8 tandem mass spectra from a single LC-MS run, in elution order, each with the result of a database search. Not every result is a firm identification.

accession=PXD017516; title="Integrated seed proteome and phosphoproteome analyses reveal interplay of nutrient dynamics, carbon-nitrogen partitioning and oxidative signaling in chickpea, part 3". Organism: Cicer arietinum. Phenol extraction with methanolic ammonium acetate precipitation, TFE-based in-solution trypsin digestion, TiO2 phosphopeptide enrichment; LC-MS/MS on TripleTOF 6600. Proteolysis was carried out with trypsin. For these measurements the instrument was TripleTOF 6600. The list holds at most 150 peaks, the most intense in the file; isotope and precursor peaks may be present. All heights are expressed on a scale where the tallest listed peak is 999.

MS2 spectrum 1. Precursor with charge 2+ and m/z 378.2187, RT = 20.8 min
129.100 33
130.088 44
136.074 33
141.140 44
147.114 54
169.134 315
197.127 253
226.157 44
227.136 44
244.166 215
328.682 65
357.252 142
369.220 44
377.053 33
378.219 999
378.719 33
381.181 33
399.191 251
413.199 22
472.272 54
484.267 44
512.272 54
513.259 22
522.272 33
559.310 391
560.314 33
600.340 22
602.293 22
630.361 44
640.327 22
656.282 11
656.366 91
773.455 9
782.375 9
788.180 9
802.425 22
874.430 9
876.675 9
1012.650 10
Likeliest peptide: VPSIPDK (35%); else VPSIDPK (25%)
These differ by one swap of neighbours.
Peak annotations (best match):
147.114 → y1
472.272 → y4
559.310 → y5
656.366 → y6
328.682 → y6++
197.127 → b2
130.088 → y1-NH3
169.134 → a2
369.220 → parent-H2O++
378.219 → parent++
378.719 → parent++ isotope
560.314 → y5 isotope

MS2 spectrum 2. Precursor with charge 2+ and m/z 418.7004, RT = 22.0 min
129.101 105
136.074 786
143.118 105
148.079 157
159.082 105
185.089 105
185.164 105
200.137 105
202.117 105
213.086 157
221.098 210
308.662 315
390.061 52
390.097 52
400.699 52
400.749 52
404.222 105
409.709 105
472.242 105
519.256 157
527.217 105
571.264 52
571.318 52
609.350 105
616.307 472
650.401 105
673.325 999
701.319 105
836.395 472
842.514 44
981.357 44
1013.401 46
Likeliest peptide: YGPDAWK (80%)
Peak annotations:
404.222 → y3
519.256 → y4
616.307 → y5
308.662 → y5++
673.325 → y6
129.101 → y1-H2O
836.395 → parent
213.086 → internal PD
136.074 → imm Y

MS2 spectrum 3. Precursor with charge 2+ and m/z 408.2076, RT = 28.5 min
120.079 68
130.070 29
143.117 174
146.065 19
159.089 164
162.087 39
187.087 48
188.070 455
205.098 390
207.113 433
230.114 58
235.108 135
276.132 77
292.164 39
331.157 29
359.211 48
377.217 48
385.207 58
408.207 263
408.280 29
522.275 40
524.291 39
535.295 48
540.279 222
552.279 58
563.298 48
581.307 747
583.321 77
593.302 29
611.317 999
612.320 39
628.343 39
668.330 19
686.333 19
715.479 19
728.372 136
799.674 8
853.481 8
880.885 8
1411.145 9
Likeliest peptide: FGSFTTR (65%)
Peak annotations:
377.217 → y3
524.291 → y4
611.317 → y5
668.330 → y6
205.098 → b2
359.211 → y3-H2O
593.302 → y5-H2O
187.087 → b2-H2O
408.207 → parent++
120.079 → imm F
612.320 → y5 isotope

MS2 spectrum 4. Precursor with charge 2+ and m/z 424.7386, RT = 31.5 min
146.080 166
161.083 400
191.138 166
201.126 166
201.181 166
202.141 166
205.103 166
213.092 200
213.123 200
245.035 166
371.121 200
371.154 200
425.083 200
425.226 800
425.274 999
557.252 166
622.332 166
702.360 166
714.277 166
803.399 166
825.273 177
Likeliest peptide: none found

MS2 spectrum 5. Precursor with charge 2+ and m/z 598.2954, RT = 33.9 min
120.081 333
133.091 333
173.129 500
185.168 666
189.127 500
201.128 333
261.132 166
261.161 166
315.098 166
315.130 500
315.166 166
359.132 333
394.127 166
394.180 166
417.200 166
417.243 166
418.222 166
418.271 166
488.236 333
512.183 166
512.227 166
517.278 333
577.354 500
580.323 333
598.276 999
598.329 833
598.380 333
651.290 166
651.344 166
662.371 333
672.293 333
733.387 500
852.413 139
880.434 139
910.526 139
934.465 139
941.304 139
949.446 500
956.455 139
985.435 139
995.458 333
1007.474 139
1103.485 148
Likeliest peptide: none found

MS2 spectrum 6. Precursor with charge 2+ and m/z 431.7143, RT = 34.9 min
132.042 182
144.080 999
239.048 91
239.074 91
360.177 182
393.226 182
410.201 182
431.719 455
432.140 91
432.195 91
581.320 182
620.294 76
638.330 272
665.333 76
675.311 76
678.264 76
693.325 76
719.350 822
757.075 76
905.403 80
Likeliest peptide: not identified

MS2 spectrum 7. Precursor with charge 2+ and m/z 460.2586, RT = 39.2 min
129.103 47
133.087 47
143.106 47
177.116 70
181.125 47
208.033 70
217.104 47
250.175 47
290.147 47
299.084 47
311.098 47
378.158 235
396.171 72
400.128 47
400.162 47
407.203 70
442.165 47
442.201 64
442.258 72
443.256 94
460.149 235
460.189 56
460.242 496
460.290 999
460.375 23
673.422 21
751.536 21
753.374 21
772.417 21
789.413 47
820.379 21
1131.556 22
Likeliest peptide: not identified

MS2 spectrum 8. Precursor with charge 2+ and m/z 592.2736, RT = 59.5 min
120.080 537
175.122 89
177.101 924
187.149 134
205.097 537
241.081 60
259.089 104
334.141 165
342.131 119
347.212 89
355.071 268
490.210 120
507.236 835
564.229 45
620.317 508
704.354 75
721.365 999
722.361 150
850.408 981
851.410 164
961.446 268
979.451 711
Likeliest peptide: not identified